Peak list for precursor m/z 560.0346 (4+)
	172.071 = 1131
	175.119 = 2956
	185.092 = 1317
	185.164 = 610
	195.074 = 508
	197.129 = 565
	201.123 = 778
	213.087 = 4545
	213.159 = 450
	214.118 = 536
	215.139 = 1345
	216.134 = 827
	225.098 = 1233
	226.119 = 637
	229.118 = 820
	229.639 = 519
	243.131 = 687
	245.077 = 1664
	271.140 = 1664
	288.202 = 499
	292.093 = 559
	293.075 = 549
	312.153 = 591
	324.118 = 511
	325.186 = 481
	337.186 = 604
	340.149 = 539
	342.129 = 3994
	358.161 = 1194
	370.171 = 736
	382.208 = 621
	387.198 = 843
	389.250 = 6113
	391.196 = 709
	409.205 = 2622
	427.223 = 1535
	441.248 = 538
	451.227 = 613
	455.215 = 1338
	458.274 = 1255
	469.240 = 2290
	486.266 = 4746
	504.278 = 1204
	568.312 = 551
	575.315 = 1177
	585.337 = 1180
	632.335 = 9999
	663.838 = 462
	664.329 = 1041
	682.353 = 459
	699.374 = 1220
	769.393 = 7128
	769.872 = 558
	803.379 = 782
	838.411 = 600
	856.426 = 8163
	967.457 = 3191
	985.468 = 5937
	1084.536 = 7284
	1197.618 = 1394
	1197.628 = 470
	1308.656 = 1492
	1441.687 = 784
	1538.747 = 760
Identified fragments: y1 175.119, y2 288.202, y3 389.250, y4 504.278, y5 575.315, y6 632.335, y7 769.393, y8 856.426, y9 985.468, y10 1084.536, y11 1197.618, y12^2 663.838, y13 1441.687, y14 1538.747, y14^2 769.872, b2 216.134, b4 387.198, b5 486.266, b6 585.337, b7 699.374, y8-18 838.411, y9-18 967.457, y12-18 1308.656, b4-17 370.171, b5-17 469.240, b6-17 568.312, b7-17 682.353, a5 458.274, internal GN 172.071, internal PD-28 185.092, internal IV-28 185.164, internal TL-18 197.129, internal VE-28 201.123, internal PD 213.087, internal IV 213.159, internal NV 214.118, internal TL 215.139, internal SH 225.098, internal VE 229.118, internal DE 245.077, internal GNV 271.140, internal PDE-18 324.118, internal DEI-18 340.149, internal PDE 342.129, internal DEI 358.161, internal PDEI 455.215
Likeliest peptide: SKGNVVNPDEIVESHGADTLR (99%)
PTMs: none | Cleavages seen: 18 of 20 | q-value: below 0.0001 | Taxon: Priestia megaterium | Observed mass: 2236.109 Da

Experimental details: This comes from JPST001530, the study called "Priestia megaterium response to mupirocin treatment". Organism: Priestia megaterium NBRC 15308 = ATCC 14581. The study examines the expression of two isoleucyl-tRNA synthetase genes (ileS1, constitutive; ileS2, stress-induced and conferring mupirocin resistance) in Priestia megaterium. Cells were grown under control conditions and with mupirocin, and their proteomes were analysed. Recorded for this sample: strain: NBRC 15308 (ATCC 14581). Proteolytic enzyme: trypsin. Instrument for these spectra: Q Exactive.